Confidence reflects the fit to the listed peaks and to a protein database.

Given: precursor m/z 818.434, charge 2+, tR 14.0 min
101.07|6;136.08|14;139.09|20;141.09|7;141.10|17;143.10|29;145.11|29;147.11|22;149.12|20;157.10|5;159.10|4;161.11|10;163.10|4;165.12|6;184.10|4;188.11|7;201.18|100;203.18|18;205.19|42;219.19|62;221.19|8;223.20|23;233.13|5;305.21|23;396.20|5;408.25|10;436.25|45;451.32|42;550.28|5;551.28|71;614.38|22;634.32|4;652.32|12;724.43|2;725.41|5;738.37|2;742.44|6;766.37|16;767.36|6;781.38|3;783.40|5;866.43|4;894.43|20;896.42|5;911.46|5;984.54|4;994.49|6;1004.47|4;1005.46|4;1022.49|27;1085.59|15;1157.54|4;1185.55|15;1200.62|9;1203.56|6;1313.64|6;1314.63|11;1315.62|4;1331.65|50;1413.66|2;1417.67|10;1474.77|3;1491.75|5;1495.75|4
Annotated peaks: 451.32 is y1; 614.38 is y2; 742.44 is y3; 984.54 is y5; 1085.59 is y6; 1200.62 is y7; 436.25 is b1; 551.28 is b2; 652.32 is b3; 766.37 is b4; 894.43 is b5; 1022.49 is b6; 1185.55 is b7; 724.43 is y3-H2O; 725.41 is y3-NH3; 634.32 is b3-H2O; 1004.47 is b6-H2O; 1005.46 is b6-NH3; 408.25 is a1; 866.43 is a5; 994.49 is a6; 101.07 is imm Q; 136.08 is imm Y; 305.21 is intact tag
Top hit: [+304.2054]-MDTNQQYK[+304.2054]
Match confidence: firm
Formula: C56[13C]14H114N18[15N]2O22S | Bond coverage: 7 of 7 | Protein: Cytochrome c oxidase subunit NDUFA4 (A0A3Q1FLI6) | Location: 60-67 | Measured neutral mass: 1634.853 Da

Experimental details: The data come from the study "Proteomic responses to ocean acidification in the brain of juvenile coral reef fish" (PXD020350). Sample: Acanthochromis polyacanthus. Sample conditions: material: whole brain; time: juvenile, 5 weeks old; extract: protein, tryptic peptides, SCX fractionated; mixed channels: control and elevated CO2 (short-term, long-term, inter-generational) for sensitive and tolerant parental phenotypes. The digestion used trypsin. Data were collected on Q Exactive HF.